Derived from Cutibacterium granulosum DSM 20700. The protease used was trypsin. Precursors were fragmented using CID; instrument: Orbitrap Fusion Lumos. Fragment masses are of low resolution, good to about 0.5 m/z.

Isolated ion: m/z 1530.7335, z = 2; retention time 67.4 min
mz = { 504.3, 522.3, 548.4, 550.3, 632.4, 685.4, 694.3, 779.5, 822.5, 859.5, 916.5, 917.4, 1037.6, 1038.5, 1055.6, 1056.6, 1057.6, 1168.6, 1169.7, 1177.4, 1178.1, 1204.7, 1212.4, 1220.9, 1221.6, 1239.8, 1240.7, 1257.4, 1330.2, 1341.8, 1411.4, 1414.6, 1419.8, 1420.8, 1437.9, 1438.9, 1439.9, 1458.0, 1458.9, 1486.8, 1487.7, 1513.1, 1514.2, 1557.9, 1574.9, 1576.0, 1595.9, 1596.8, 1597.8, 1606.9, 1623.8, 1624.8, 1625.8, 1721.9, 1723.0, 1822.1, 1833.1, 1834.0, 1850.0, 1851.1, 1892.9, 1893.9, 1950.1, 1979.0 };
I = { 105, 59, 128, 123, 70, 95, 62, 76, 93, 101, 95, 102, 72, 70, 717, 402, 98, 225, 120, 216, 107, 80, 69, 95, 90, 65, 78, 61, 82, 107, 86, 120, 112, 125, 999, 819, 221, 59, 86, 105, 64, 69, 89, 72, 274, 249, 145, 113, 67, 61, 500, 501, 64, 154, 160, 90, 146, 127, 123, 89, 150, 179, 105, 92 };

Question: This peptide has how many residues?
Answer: 27 residues.

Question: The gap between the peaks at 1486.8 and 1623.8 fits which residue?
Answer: gap=137.0; residue=histidine (H); residue mass=137.1

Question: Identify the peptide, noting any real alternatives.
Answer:
* [Gln->pyro-Glu]-QGAYFASPC[Carbamidomethyl]FVQFHPTALPVSSHWQSK - 99%

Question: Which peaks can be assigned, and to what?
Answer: 548.4 [y4+]; 685.4 [y5+]; 859.5 [y7+]; 1055.6 [y9+]; 1168.6 [y10+]; 1239.8 [y11+]; 1437.9 [y13+]; 1574.9 [y14+]; 1721.9 [y15+]; 1850.0 [y16+]; 1177.4 [y20++]; 1220.9 [y21++]; 1411.4 [y24++]; 550.3 [b5+]; 1486.8 [b13+]; 1623.8 [b14+]; 1892.9 [b17+]; 1257.4 [b23++]; 1037.6 [y9-H2O+]; 1221.6 [y11-H2O+]; 1419.8 [y13-H2O+]; 1420.8 [y13-NH3+]; 1557.9 [y14-NH3+]; 1833.1 [y16-NH3+]; 916.5 [y16-H2O++]; 1606.9 [b14-NH3+]; 522.3 [a5+]; 1056.6 [y9+ isotope]; 1169.7 [y10+ isotope]; 1438.9 [y13+ isotope]; 1487.7 [b13+ isotope]; 1576.0 [y14+ isotope]; 1624.8 [b14+ isotope]; 1723.0 [y15+ isotope]; 1834.0 [y16-NH3+ isotope]; 1851.1 [y16+ isotope]; 1893.9 [b17+ isotope]

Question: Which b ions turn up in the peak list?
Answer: b5, b13, b14, b17 and b23.